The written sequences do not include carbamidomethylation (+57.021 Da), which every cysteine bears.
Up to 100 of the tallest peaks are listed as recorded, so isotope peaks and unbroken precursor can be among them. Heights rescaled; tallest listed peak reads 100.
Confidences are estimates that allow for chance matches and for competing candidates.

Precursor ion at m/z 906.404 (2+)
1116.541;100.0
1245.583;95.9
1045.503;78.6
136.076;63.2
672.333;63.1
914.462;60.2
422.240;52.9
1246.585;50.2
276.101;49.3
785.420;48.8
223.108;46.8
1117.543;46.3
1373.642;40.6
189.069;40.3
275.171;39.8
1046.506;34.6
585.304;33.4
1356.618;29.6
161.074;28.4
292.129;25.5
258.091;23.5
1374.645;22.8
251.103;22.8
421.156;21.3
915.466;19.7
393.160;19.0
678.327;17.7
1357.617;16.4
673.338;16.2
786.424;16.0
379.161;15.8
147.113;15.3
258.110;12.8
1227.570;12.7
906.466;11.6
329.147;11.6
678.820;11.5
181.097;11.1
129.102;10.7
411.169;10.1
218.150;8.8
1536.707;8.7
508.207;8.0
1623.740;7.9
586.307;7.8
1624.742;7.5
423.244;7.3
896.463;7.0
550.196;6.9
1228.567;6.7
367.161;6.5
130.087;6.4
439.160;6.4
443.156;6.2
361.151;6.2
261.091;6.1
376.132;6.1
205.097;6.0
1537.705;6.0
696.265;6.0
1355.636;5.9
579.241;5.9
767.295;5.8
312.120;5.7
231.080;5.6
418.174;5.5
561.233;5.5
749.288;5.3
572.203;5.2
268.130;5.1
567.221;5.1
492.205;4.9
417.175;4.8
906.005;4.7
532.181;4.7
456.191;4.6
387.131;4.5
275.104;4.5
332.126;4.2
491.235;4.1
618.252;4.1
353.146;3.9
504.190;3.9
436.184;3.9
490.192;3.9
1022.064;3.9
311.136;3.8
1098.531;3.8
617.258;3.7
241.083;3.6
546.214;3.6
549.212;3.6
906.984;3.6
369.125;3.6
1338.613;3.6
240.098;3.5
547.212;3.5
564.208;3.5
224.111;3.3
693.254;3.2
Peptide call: GMSYQEAMELSYFGAK
P(correct): 0.99
Share of listed intensity explained: 86%
Backbone bonds with an ion: 14 of 15
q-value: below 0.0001
From protein: Bifunctional aspartokinase/homoserine dehydrogenase (thrA, A0A6L9JP66)
Position in protein: 248-263
Taxon: Photorhabdus laumondii
Measured neutral mass: 1810.793 Da
Fragment matches: y1-18 129.102, y1-17 130.087, Imm-Y 136.076, y1 147.113, a2 161.074, b2 189.069, FG internal 205.097, y2 218.150, SY-28 internal 223.108, SY-28 internal M+1 224.111, QE-18 internal 240.098, SY internal 251.103, b3-18 258.091, QE internal 258.110, ME internal 261.091, y3 275.171, b3 276.101, YQ internal 292.129, YF internal 311.136, QEA internal 329.147, EAM internal 332.126, SYQ-18 internal 361.151, SYQ internal 379.161, a4 411.169, b4-18 421.156, y4 422.240, y4 M+1 423.244, b4 439.160, YQEA internal 492.205, SYQE internal 508.207, b5-18 549.212, b5-17 550.196, b5 567.221, y5 585.304, y5 M+1 586.307, y6 672.333, y6 M+1 673.338, b6 696.265, b7-18 749.288, y7 785.420, y7 M+1 786.424, y8 914.462, y8 M+1 915.466, y9 1045.503, y9 M+1 1046.506, y10-18 1098.531, y10 1116.541, y10 M+1 1117.543, y11-18 1227.570, y11-18 M+1 1228.567, y11 1245.583, y11 M+1 1246.585, y12-18 1355.636, y12-17 1356.618, y12-17 M+1 1357.617, y12 1373.642, y12 M+1 1374.645, y13 1536.707, y13 M+1 1537.705, y14 1623.740, y14 M+1 1624.742

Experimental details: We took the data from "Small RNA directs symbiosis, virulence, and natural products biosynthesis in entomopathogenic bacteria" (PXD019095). The sample was sourced from Photorhabdus laumondii. Cell pellets lysed in deoxycholate buffer, reduced with TCEP, alkylated with chloroacetamide, trypsin digested, desalted on C18 spin columns; nanoLC C18 30 min gradient on Q Exactive Plus, label-free quantification. The digestion used trypsin.